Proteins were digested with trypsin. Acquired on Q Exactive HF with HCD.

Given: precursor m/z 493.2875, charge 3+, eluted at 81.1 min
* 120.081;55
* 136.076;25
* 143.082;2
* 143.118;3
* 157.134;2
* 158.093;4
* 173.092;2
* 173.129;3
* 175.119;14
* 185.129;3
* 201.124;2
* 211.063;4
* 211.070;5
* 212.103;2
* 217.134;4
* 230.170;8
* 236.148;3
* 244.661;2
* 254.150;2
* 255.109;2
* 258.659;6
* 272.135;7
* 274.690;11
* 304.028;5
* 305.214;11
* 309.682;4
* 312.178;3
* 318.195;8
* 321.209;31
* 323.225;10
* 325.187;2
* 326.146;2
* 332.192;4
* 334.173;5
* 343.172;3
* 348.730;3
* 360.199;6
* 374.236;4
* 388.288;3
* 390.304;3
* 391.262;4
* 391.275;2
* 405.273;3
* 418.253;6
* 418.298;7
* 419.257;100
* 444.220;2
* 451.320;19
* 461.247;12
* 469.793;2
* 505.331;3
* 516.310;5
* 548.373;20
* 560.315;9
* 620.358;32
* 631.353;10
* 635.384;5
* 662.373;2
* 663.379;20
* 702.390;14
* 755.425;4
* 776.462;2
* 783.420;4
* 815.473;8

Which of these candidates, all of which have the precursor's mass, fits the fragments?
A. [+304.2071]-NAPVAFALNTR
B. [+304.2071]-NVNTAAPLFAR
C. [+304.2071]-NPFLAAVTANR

C, namely [+304.2071]-NPFLAAVTANR. Matches among the b and y ions: 2 for A, 2 for B and 11 for C.

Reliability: 99%
Marked peaks:
| m/z | ion |
|---|---|
| 419.257 | b1 |
| 120.081 | imm. F |
| 663.379 | b3 |
| 702.390 | y7 |
| 175.119 | y1 |
| 461.247 | y4 |
| 305.214 | cleaved tag |
| 631.353 | y6 |
| 560.315 | y5 |
| 815.473 | y8 |
| 272.135 | y2-17 |
| 360.199 | y3 |
| 635.384 | a3 |
| 516.310 | b2 |
| 158.093 | y1-17 |
| 391.262 | a1 |
| 343.172 | y3-17 |
| 173.129 | internal-VT-28 |
| 185.129 | internal-LA |
| 444.220 | y4-17 |
| 173.092 | internal-TA |
| 201.124 | internal-VT |
| 776.462 | b4 |
| 143.082 | internal-AA |
| 157.134 | internal-LA-28 |